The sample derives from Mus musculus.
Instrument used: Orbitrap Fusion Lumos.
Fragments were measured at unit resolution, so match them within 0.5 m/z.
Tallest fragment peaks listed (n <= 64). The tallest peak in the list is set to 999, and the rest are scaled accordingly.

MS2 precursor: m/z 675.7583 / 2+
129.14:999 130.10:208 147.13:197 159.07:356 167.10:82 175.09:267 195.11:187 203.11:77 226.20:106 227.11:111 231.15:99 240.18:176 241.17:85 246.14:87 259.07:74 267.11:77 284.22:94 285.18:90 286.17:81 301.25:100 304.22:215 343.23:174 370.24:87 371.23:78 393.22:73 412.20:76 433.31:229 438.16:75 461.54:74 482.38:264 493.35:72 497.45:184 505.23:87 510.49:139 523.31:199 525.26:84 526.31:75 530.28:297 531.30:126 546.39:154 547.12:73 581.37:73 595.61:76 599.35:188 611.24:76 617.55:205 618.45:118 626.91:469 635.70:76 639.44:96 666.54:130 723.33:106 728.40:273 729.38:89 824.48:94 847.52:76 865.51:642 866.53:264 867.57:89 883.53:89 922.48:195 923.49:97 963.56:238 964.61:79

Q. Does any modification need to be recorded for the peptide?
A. Yes. To be listed: phosphorylation on S7.

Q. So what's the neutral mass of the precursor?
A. 1349.502 Da, the result of (m/z minus 1.00728) times 2.

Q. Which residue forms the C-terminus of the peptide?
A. Arginine (R).

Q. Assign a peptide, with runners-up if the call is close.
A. GSWGHES(+79.97)PEER 99%

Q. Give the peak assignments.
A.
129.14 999 ?
130.10 208 ?
147.13 197 ?
159.07 356 immonium W
167.10 82 ?
175.09 267 y1
195.11 187 ?
203.11 77 ?
226.20 106 ?
227.11 111 ?
231.15 99 ?
240.18 176 ?
241.17 85 ?
246.14 87 ?
259.07 74 ?
267.11 77 ?
284.22 94 ?
285.18 90 ?
286.17 81 ?
301.25 100 ?
304.22 215 y2
343.23 174 ?
370.24 87 b4-18
371.23 78 ?
393.22 73 ?
412.20 76 ?
433.31 229 y3
438.16 75 ?
461.54 74 ?
482.38 264 y7^2+
493.35 72 ?
497.45 184 ?
505.23 87 ?
510.49 139 ?
523.31 199 ?
525.26 84 b5
526.31 75 ?
530.28 297 y4
531.30 126 y4 isotope
546.39 154 ?
547.12 73 ?
581.37 73 ?
595.61 76 ?
599.35 188 y5-98
611.24 76 ?
617.55 205 ?
618.45 118 ?
626.91 469 precursor-98^2+
635.70 76 ?
639.44 96 ?
666.54 130 ?
723.33 106 b7-98
728.40 273 y6-98
729.38 89 y6-98 isotope
824.48 94 ?
847.52 76 ?
865.51 642 y7-98
866.53 264 y7-98 isotope
867.57 89 ?
883.53 89 ?
922.48 195 y8-98
923.49 97 y8-98 isotope
963.56 238 ?
964.61 79 ?

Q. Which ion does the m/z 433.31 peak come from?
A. The signal at m/z 433.31 corresponds to y3, namely the last 3 residues (EER), charge 1+.